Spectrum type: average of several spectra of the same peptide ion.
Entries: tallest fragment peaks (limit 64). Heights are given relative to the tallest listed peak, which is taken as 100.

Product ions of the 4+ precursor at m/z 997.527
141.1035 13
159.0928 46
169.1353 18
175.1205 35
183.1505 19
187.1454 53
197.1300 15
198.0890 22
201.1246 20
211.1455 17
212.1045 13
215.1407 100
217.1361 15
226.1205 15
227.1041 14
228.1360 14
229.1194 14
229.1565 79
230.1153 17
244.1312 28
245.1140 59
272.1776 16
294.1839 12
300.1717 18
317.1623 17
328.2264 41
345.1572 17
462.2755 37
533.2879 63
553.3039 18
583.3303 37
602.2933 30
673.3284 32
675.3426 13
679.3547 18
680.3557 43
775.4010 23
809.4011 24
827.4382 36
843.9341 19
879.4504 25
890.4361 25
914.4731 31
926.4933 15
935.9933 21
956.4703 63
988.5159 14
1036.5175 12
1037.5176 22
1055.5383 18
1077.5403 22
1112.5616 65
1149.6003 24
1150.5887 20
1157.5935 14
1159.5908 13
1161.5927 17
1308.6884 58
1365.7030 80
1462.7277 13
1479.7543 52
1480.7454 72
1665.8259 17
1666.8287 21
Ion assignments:
  462.28 y4
  879.45 b18^2+
  890.44 y8
  1149.60 b12
  935.99 b19^2+
  1150.59 y10
  843.93 b17^2+
  679.35 b14^2+
  294.18 y2
  1036.52 b11
Ranked matches:
1) GLLAHSDGDVALHALTDALLGAAALGDIGKLFPDTDPAFK	0.90
PTMs: none | Theoretical neutral mass: 3986.0789 Da | Share of listed intensity explained: 11% | Backbone bonds with an ion: 10 of 39 | Protein match: 2-C-methyl-D-erythritol 2,4-cyclodiphosphate synthase (ispF, P62617) | Protein positions: 30-69 | Taxon: Escherichia coli | Residues whose order the peaks leave open: G1-A11, H13-A14, L15-D17, L20-K30, L31-F32, P33-D36, P37-A38, F39-K40

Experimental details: The sample was prepared from Escherichia coli. The fragments were produced by HCD.